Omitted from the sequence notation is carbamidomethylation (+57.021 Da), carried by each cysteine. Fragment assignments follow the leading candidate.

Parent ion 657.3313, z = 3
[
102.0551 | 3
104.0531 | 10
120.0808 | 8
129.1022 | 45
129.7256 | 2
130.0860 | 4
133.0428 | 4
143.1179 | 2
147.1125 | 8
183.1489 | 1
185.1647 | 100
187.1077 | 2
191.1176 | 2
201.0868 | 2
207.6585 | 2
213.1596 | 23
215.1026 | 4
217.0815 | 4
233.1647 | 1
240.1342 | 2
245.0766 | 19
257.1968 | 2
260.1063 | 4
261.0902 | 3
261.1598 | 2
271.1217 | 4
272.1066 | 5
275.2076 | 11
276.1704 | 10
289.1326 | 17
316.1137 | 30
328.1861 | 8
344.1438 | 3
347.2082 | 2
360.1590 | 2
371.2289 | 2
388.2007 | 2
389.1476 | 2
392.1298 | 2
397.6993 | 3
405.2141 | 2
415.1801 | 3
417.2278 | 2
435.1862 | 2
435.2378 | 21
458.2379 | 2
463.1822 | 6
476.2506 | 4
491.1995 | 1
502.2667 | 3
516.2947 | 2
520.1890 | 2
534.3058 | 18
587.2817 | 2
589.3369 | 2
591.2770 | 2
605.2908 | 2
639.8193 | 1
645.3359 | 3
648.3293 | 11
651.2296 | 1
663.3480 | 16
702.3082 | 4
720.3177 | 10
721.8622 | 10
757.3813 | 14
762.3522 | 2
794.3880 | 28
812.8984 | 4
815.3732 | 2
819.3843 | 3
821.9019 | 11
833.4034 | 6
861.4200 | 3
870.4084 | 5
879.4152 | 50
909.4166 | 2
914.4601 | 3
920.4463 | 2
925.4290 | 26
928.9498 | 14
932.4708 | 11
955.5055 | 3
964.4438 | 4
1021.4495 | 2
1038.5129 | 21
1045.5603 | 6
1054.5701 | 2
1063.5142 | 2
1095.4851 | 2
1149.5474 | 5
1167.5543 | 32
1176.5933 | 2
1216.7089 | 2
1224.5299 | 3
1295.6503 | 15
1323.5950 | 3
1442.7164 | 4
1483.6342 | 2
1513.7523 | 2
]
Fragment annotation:
imm. E	102.06
imm. M	104.05
imm. F	120.08
y1-H2O	129.10
y1-NH3	130.09
imm. C(cam)	133.04
y1	147.11
a2	185.16
int(VD-CO)	187.11
int(EA)	201.09
b2	213.16
int(VD)	215.10
int(DE-CO)	217.08
int(DE)	245.08
y2-H2O	257.20
int(VC)	260.11
int(ME)	261.09
y2	275.21
int(FK)	276.17
int(CK)	289.13
int(DEA)	316.11
b3	328.19
int(VDE)	344.14
int(AFK)	347.21
int(MEV)	360.16
int(KEL)	371.23
int(VCK)	388.20
int(EVC)	389.15
int(MME)	392.13
y6++	397.70
int(FKE)	405.21
int(VDEA)	415.18
y3-H2O	417.23
y3	435.24
int(DEAF)	463.18
int(EAFK)	476.25
int(MMEV)	491.20
int(KELM)	502.27
y4-H2O	516.29
int(MEVC)	520.19
y4	534.31
y10-NH3++	639.82
y5-H2O	645.34
y10++	648.33
y5	663.35
y11++	721.86
y12++	757.38
y6	794.39
y13-H2O++	812.90
y13++	821.90
y14-H2O++	870.41
y14++	879.42
b8-H2O	914.46
y7	925.43
y15++	928.95
b8	932.47
y8	1038.51
b9	1045.56
y9-H2O	1149.55
y9	1167.55
b10	1176.59
y10	1295.65
y11	1442.72
y12	1513.75
Shortlist: {"LVDEAFKELMMEVCKK": "high, 99%"}
Modifications: only the fixed ones | Molecular formula: C86H144N20O26S3 | Monoisotopic mass: 1968.9723 Da | Precursor mass error: -0.1 ppm | Cleavages seen: 15 of 15 | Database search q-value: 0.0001 | Organism: Homo sapiens | Neutral mass: 1968.972 Da

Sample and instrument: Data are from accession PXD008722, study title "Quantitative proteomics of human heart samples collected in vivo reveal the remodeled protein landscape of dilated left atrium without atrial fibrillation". The sample under study is from Homo sapiens. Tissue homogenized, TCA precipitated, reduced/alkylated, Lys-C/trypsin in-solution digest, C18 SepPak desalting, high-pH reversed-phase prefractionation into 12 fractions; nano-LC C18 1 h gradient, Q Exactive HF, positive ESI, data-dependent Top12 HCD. Sample details: material: right atrium biopsy; clinical group: mitral valve regurgitation; fraction: 5. Digested with trypsin. Frag. method: HCD.